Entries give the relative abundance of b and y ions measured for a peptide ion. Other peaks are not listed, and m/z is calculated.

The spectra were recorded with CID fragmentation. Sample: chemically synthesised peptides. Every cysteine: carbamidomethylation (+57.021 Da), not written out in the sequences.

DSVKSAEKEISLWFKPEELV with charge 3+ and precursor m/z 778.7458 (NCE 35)
1052.533 = 100 <b18^2+>, 1047.551 = 58 <y8>, 861.472 = 58 <y7>, 737.383 = 56 <b13^2+>, 714.403 = 53 <y6>, 1109.076 = 47 <b19^2+>,
810.917 = 45 <b14^2+>, 644.343 = 41 <b12^2+>, 909.488 = 40 <y15^2+>, 717.341 = 34 <b7>, 745.401 = 24 <y12^2+>, 586.308 = 24 <y5>,
988.012 = 20 <b17^2+>, 544.285 = 20 <b10^2+>, 588.299 = 17 <b6>, 974.479 = 16 <b9>, 874.965 = 15 <b15^2+>, 845.436 = 15 <b8>,
953.004 = 14 <y16^2+>, 1247.667 = 14 <y10>, 1066.586 = 13 <y18^2+>, 1160.635 = 12 <y9>, 587.801 = 12 <b11^2+>, 1087.563 = 10 <b10>,
923.491 = 10 <b16^2+>, 624.337 = 9 <y10^2+>, 487.743 = 9 <b9^2+>, 1017.051 = 8 <y17^2+>, 1287.679 = 8 <b12>, 517.262 = 7 <b5>,
524.279 = 7 <y8^2+>, 489.255 = 6 <y4>, 809.448 = 5 <y13^2+>, 430.230 = 5 <b4>, 423.222 = 5 <b8^2+>, 1174.595 = 5 <b11>,
302.135 = 4 <b3>, 359.174 = 4 <b7^2+>, 1360.751 = 4 <y11>, 231.170 = 4 <y2>, 360.213 = 2 <y3>, 1473.758 = 2 <b13>,
431.239 = 2 <y7^2+>, 259.134 = 1 <b5^2+>, 1489.794 = 1 <y12>, 1620.827 = 1 <b14>

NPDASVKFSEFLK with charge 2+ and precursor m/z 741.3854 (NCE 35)
635.838 = 100 <y11^2+>, 898.503 = 71 <y7>, 684.364 = 64 <y12^2+>, 578.324 = 64 <y10^2+>, 1084.604 = 61 <y9>, 770.408 = 59 <y6>,
1155.641 = 45 <y10>, 584.267 = 36 <b6>, 623.340 = 30 <y5>, 997.572 = 28 <y8>, 407.265 = 23 <y3>, 1222.574 = 22 <b11>,
1335.658 = 21 <b12>, 1075.505 = 19 <b10>, 611.791 = 17 <b11^2+>, 398.167 = 16 <b4>, 668.333 = 15 <b12^2+>, 859.431 = 13 <b8>,
946.463 = 12 <b9>, 1270.668 = 10 <y11>, 712.362 = 9 <b7>, 536.308 = 9 <y4>, 260.197 = 8 <y2>, 485.199 = 8 <b5>,
538.256 = 8 <b10^2+>, 327.130 = 6 <b3>, 542.805 = 5 <y9^2+>, 473.735 = 4 <b9^2+>, 499.289 = 3 <y8^2+>, 212.103 = 3 <b2>,
430.219 = 3 <b8^2+>, 1367.721 = 1 <y12>

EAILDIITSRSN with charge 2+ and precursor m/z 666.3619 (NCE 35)
564.274 = 100 <y5>, 1112.631 = 86 <b10>, 463.226 = 75 <y4>, 677.358 = 70 <y6>, 655.366 = 49 <b6>, 600.335 = 47 <b11^2+>,
556.819 = 43 <b10^2+>, 376.194 = 39 <y3>, 905.469 = 38 <y8>, 869.498 = 36 <b8>, 768.450 = 35 <b7>, 1018.553 = 31 <y9>,
790.442 = 30 <y7>, 314.171 = 22 <b3>, 1199.663 = 18 <b11>, 542.282 = 17 <b5>, 220.093 = 15 <y2>, 956.530 = 15 <b9>,
601.841 = 13 <y11^2+>, 427.255 = 11 <b4>, 509.780 = 10 <y9^2+>, 201.087 = 9 <b2>, 1131.637 = 3 <y10>, 566.322 = 3 <y10^2+>,
339.182 = 1 <y6^2+>, 453.238 = 1 <y8^2+>

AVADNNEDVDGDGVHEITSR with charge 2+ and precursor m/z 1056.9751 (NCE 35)
1070.522 = 100 <y10>, 898.474 = 88 <y8>, 1185.549 = 54 <y11>, 742.384 = 53 <y6>, 878.890 = 43 <y16^2+>, 1284.618 = 42 <y12>,
971.922 = 30 <y18^2+>, 1399.645 = 30 <y13>, 1637.667 = 21 <b16>, 1750.751 = 21 <b17>, 1215.476 = 20 <b12>, 1508.625 = 19 <b15>,
1043.428 = 18 <b10>, 605.325 = 18 <y5>, 936.404 = 15 <y17^2+>, 476.283 = 14 <y4>, 829.332 = 12 <b8>, 1528.687 = 11 <y14>,
928.401 = 9 <b9>, 363.199 = 9 <y3>, 1013.501 = 8 <y9>, 1371.566 = 6 <b14>, 1642.730 = 6 <y15>, 714.305 = 6 <b7>,
841.453 = 5 <y7>, 1851.799 = 4 <b18>, 1938.831 = 3 <b19>, 821.869 = 3 <y15^2+>, 1021.456 = 2 <y19^2+>, 1756.773 = 2 <y16>,
585.263 = 2 <b6>, 1942.837 = 2 <y18>, 1272.497 = 2 <b13>, 764.847 = 1 <y14^2+>, 1871.800 = 1 <y17>, 700.326 = 1 <y13^2+>,
1100.449 = 1 <b11>, 471.220 = 1 <b5>, 969.919 = 1 <b19^2+>, 593.278 = 1 <y11^2+>, 926.403 = 1 <b18^2+>, 357.177 = 1 <b4>,
819.337 = 1 <b16^2+>

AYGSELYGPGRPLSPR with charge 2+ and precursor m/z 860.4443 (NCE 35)
606.846 = 100 <y11^2+>, 569.341 = 93 <y5>, 1151.548 = 67 <b11>, 743.394 = 30 <y14^2+>, 1448.717 = 17 <b14>, 550.304 = 14 <y10^2+>,
1361.685 = 13 <b13>, 936.537 = 13 <y9>, 824.926 = 9 <y15^2+>, 272.172 = 9 <y2>, 1099.601 = 9 <y10>, 879.516 = 9 <y8>,
468.772 = 8 <y9^2+>, 621.288 = 7 <b6>, 576.278 = 7 <b11^2+>, 440.262 = 7 <y8^2+>, 359.204 = 7 <y3>, 714.883 = 7 <y13^2+>,
725.442 = 7 <y6>, 784.351 = 6 <b7>, 472.288 = 5 <y4>, 1545.770 = 5 <b15>, 841.373 = 4 <b8>, 671.367 = 4 <y12^2+>,
782.463 = 2 <y7>, 773.388 = 2 <b15^2+>, 292.129 = 2 <b3>, 508.204 = 2 <b5>, 1212.685 = 2 <y11>, 1248.601 = 2 <b12>,
379.161 = 2 <b4>, 995.447 = 2 <b10>, 724.862 = 2 <b14^2+>, 681.346 = 1 <b13^2+>, 624.804 = 1 <b12^2+>, 938.425 = 1 <b9>,
1485.781 = 1 <y14>, 1341.727 = 1 <y12>

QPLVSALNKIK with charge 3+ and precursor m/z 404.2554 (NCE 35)
387.248 = 100 <y7^2+>, 493.324 = 44 <y9^2+>, 436.782 = 20 <y8^2+>, 502.335 = 17 <y4>, 343.732 = 11 <y6^2+>, 308.213 = 9 <y5^2+>,
532.827 = 8 <b10^2+>, 147.113 = 4 <y1>, 615.419 = 4 <y5>, 251.671 = 3 <y4^2+>, 709.424 = 3 <b7>, 541.850 = 2 <y10^2+>,
525.303 = 2 <b5>, 476.285 = 2 <b9^2+>, 260.197 = 2 <y2>, 339.203 = 2 <b3>, 226.119 = 2 <b2>, 596.340 = 2 <b6>,
686.456 = 1 <y6>, 438.271 = 1 <b4>, 773.488 = 1 <y7>, 194.650 = 1 <y3^2+>, 951.562 = 1 <b9>, 872.556 = 1 <y8>,
823.467 = 1 <b8>

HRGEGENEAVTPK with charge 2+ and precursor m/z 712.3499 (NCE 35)
1180.534 = 100 <b11>, 1079.486 = 62 <b10>, 490.713 = 56 <b9^2+>, 590.771 = 55 <b11^2+>, 244.166 = 40 <y2>, 345.213 = 35 <y3>,
666.295 = 35 <b6>, 909.381 = 26 <b8>, 639.297 = 21 <b12^2+>, 1130.532 = 19 <y11>, 944.468 = 17 <y9>, 515.319 = 17 <y5>,
540.247 = 16 <b10^2+>, 480.231 = 13 <b4>, 758.404 = 12 <y7>, 980.418 = 10 <b9>, 565.770 = 7 <y11^2+>, 644.361 = 7 <y6>,
294.167 = 6 <b2>, 887.447 = 4 <y8>, 1277.587 = 4 <b12>, 780.338 = 3 <b7>, 333.651 = 2 <b6^2+>, 351.189 = 1 <b3>,
1073.511 = 1 <y10>, 537.253 = 1 <b5>, 537.259 = 1 <y10^2+>

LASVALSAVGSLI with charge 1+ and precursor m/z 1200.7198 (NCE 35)
1069.625 = 100 <b12>, 956.541 = 46 <b11>, 812.488 = 29 <b9>, 1087.636 = 27 <y12>, 713.419 = 21 <b8>, 869.509 = 16 <b10>,
759.461 = 8 <y8>, 830.498 = 8 <y9>, 646.377 = 6 <y7>, 555.350 = 5 <b6>, 1016.599 = 5 <y11>, 642.382 = 4 <b7>,
442.266 = 3 <b5>, 488.308 = 2 <y5>, 559.345 = 1 <y6>, 389.239 = 1 <y4>, 929.567 = 1 <y10>